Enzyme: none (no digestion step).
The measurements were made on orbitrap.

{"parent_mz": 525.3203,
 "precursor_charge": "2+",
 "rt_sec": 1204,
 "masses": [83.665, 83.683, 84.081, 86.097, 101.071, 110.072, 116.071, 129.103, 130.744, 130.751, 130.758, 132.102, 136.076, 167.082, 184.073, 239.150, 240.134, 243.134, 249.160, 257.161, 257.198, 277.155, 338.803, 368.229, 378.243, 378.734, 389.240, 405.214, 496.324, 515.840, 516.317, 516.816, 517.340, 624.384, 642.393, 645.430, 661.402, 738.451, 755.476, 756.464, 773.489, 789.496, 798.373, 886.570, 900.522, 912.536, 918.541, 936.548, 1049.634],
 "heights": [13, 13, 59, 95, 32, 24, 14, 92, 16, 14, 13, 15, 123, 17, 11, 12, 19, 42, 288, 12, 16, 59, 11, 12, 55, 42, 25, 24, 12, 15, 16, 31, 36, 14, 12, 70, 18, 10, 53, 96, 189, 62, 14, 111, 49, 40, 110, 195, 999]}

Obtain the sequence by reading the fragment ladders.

Precursor m/z = 525.3203, charge = 2+, neutral mass = 1048.626 Da.

y ladder as read from the C-terminus, with water plus a proton (19.018) as the base:
y1 132.102: +113.084 = L/I
y3 389.240: +257.138 = a gap consistent with E + K, or R + T
y4 517.340: +128.100 = K
y5 645.430: +128.090 = K
y6 773.489: +128.059 = Q
y7 886.570: +113.081 = L/I
How far from the last y ion to MH+? 163.06 = Y

b fragments, read from the N-terminus, starting with one proton (1.007):
b2 277.155: +276.148 = a gap consistent with L/I + Y
b3 405.214: +128.059 = Q
b5 661.402: +256.188 = maybe K + K
b6 789.496: +128.094 = K
b7 918.541: +129.045 = E
The whole peptide (MH+ - H2O) lies 113.08 above the last b ion, matching L/I

Peptide: YIQKKKEL | calculated mass: 1048.628 Da. Note that the steps do not separate L from I.

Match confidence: 99%
Ions assigned:
132.10 → y1
389.24 → y3
517.34 → y4
645.43 → y5
773.49 → y6
886.57 → y7
277.16 → b2
405.21 → b3
661.40 → b5
789.50 → b6
918.54 → b7
243.13 → y2-H2O
755.48 → y6-H2O
756.46 → y6-NH3
378.24 → y6-H2O 2+
378.73 → y6-NH3 2+
900.52 → b7-H2O
249.16 → a2
516.32 → prec-H2O 2+
1049.63 → prec
257.16 → internal-QK
257.20 → internal-KK
84.08 → imm. K-NH3
86.10 → imm. L/I
101.07 → imm. Q
136.08 → imm. Y